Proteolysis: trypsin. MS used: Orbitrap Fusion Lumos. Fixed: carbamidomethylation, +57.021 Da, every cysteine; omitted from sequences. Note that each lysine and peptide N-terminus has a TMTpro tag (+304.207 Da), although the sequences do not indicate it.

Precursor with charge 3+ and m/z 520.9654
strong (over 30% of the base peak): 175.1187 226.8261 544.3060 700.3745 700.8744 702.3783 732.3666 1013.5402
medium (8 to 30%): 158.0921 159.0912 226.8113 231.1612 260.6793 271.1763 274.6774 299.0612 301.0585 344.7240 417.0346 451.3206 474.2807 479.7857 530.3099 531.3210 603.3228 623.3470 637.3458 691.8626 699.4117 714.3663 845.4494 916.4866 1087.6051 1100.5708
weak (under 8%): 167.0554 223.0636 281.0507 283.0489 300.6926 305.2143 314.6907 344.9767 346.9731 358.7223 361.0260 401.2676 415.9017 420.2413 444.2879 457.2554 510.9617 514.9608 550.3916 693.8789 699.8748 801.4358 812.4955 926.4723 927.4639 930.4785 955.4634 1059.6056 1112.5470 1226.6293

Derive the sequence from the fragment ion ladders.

The 3+ precursor at m/z 520.9654 corresponds to a neutral mass of 1559.874 Da.

In the y series, reading runs from the C-terminus and begins at water plus a proton (19.018):
y1 175.1187: +156.1009 = R
y3 474.2807: +299.1620 = a gap that fits L/I + W (order open)
y4 603.3228: +129.0421 = E
y5 732.3666: +129.0438 = E
y6 845.4494: +113.0828 = L/I
y7 916.4866: +71.0372 = A
y8 1013.5402: +97.0536 = P
y9 1100.5708: +87.0306 = S
Final y -> MH+: 460.31 = R with the terminal +304.21

Putting the steps together: RSPALEE{299.1620}R. This is not a full sequence. I and L are not distinguished.

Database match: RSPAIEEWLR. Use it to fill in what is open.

299.1620 = WL (calculated 299.163)
Whole peptide: calculated 1559.874 Da, measured 1559.874.

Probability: 99%
Assigned peaks: y1 = 175.1187, y3 = 474.2807, y4 = 603.3228, y5 = 732.3666, y6 = 845.4494, y7 = 916.4866, y8 = 1013.5402, y9 = 1100.5708, b1²⁺ = 231.1612, b2²⁺ = 274.6774, b4²⁺ = 358.7223, b6²⁺ = 479.7857, b7 = 1087.6051, b7²⁺ = 544.3060, b8²⁺ = 637.3458, y1-NH3 = 158.0921, y2-NH3 = 271.1763, y3-NH3 = 457.2554, b2-NH3 = 531.3210, b3-NH3²⁺ = 314.6907, b4-NH3 = 699.4117, b5-NH3 = 812.4955, a7 = 1059.6056, precursor-H2O³⁺ = 514.9608, immonium W = 159.0912, intact tag = 305.2143